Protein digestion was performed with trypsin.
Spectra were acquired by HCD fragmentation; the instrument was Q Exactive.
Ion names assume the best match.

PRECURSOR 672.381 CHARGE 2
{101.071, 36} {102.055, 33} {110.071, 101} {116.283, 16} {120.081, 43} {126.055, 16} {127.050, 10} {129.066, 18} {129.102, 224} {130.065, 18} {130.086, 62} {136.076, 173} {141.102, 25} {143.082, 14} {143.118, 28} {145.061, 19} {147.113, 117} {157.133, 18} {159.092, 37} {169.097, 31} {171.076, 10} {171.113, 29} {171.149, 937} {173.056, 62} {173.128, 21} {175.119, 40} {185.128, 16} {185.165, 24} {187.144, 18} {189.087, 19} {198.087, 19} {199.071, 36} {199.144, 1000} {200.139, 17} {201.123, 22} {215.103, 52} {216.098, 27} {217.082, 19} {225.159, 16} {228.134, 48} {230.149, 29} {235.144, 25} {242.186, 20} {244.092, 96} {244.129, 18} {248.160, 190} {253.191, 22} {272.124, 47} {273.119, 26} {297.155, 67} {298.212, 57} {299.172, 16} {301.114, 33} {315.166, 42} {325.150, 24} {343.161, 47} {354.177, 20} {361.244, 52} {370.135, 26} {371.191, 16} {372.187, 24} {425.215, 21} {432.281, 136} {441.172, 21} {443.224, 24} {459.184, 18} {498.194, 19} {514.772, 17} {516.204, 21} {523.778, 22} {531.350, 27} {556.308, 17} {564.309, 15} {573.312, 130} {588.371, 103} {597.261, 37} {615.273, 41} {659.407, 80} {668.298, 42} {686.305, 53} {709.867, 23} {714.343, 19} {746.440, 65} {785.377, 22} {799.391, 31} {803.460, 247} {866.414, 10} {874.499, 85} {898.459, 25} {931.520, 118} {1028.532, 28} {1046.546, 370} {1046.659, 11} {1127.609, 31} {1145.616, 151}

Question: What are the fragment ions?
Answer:
y1 147.113
y2 248.160
y3 361.244
y4 432.281
y5 531.350
y6 588.371
y7 659.407
y8 746.440
y9 803.460
y10 874.499
y11 931.520
y12 1046.546
y12^2+ 523.778
y13 1145.616
y13^2+ 573.312
b2 199.144
b3 298.212
y1-H2O 129.102
y1-NH3 130.086
y2-H2O 230.149
y12-H2O 1028.532
y12-H2O^2+ 514.772
y13-H2O 1127.609
y13-H2O^2+ 564.309
a2 171.149
int GA-CO 101.071
int GS-H2O 127.050
int GA 129.066
int VA-CO 143.118
int GS 145.061
int AI-CO 157.133
int VA 171.113
int N[Deamidated]G 173.056
int AI 185.128
int AGS-H2O 198.087
int VN[Deamidated] 215.103
int AGS 216.098
int AGV 228.134
int N[Deamidated]GA 244.092
int VN[Deamidated]G 272.124
int GAGS 273.119
int AGVA 299.172
int N[Deamidated]GAG 301.114
int SAGV 315.166
int VN[Deamidated]GA 343.161
int VVN[Deamidated]G 371.191

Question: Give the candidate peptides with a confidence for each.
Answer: VVVN[Deamidated]GAGSAGVAITK
Match probability: 0.99
Other possibilities: none

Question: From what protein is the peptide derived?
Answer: Malic enzyme, NAD binding domain protein (ROSINTL182_06812, C7GA82), residues 189 to 203; number of other genes with the same peptide: 1.

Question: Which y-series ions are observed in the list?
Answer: y1, y2, y3, y4, y5, y6, y7, y8, y9, y10, y11, y12 and y13.

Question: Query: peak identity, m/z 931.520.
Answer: m/z 931.520 is identified as y11, representing the last 11 residues (GAGSAGVAITK), charge 1+.